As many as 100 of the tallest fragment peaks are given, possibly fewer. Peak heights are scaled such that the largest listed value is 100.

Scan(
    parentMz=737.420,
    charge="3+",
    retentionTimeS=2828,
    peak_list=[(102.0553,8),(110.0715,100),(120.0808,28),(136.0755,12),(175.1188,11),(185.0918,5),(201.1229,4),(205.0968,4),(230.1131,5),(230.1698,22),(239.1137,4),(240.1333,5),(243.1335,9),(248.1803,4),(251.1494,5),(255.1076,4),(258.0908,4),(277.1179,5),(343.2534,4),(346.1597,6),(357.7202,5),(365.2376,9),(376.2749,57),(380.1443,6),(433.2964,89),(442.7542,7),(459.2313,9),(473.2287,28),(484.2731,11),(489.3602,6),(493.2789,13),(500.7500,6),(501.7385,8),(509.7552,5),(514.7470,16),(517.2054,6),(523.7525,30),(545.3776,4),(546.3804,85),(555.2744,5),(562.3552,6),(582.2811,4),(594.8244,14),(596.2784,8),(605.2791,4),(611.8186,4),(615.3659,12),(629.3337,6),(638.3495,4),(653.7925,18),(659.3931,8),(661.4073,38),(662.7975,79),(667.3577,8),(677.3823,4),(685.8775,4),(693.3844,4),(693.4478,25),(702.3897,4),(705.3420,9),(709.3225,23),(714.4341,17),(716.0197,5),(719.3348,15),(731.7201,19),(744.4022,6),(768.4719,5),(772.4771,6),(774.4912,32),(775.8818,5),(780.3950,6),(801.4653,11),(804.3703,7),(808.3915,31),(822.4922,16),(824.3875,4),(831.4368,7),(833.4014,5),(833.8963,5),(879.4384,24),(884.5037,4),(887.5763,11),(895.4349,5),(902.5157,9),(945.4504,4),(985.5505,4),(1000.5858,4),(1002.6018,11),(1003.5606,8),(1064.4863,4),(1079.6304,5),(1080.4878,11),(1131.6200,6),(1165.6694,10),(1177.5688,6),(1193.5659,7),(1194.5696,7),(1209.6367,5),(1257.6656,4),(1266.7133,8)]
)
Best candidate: (tmt)-LTGNVSTTQGSLEFLGK(tmt)
Match probability: 99%
Modifications: a TMT 6/10/11-plex tag on the N-terminus and a TMT 6/10/11-plex tag on K17 | Theoretical neutral mass: 2209.2360 Da | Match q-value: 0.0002 | Precursor neutral mass: 2209.238 Da | Residues the ladder does not order: T2-N4, G10-L12
Labelled peaks:
433.2964 y2
546.3804 y3
376.2749 y1
120.0808 imm. F
693.4478 y4
230.1698 tag ion
714.4341 b5
822.4922 y5
615.3659 b4
801.4653 b6
902.5157 b7
102.0553 imm. E
1003.5606 b8
1131.6200 b9
1079.6304 y8
884.5037 b7-H2O
343.2534 b1
985.5505 b8-H2O
1257.6656 b11-H2O

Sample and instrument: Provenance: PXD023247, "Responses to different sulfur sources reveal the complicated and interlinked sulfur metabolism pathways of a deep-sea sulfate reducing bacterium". This sample is of Oceanidesulfovibrio marinus origin. Digestion of the proteins employed trypsin. Precursors were fragmented using HCD; instrument: Q Exactive Plus.